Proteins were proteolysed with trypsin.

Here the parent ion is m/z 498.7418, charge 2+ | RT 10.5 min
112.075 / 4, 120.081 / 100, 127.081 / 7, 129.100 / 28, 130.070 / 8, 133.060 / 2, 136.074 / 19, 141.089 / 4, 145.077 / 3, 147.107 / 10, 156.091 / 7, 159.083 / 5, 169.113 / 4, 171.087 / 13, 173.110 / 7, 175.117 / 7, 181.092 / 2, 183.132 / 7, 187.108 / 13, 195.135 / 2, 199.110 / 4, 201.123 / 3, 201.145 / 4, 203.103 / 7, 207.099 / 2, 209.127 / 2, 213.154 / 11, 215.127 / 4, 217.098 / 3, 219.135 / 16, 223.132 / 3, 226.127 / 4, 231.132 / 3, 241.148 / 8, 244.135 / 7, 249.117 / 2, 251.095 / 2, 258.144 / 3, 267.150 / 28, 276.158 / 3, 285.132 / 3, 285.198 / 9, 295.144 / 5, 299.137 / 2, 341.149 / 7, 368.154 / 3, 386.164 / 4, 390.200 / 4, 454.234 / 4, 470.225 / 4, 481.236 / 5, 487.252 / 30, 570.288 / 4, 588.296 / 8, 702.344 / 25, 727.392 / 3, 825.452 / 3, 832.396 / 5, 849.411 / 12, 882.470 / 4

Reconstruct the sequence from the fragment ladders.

At charge 2+, a precursor m/z of 498.7418 gives a neutral mass of 995.469 Da.

y-ion series, C-terminus onward, starting at 19.018 (water plus a proton):
y2 276.158: +257.140 = possibly E + K, or R + T (order not shown)
y3 390.200: +114.042 = N
y4 487.252: +97.052 = P
y5 588.296: +101.044 = T
y6 702.344: +114.048 = N
y7 849.411: +147.067 = F
Gap between the last y ion and the whole peptide (MH+): 147.07 = F

Partial sequence: FFNTPN{257.140}.

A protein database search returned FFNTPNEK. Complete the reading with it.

257.140 Da is EK, whose residues add up to 257.138.
Total: 995.471 Da calculated, 995.469 Da from the precursor.

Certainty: firm, 99%
Identified fragments:
  120.081 imm. F
  487.252 y4
  267.150 a2
  702.344 y6
  849.411 y7
  588.296 y5
  341.149 internal-PNE
  832.396 y7-NH3
  295.144 b2
  199.110 internal-TP
  470.225 y4-NH3
  390.200 y3
  570.288 y5-H2O
  258.144 y2-H2O
  276.158 y2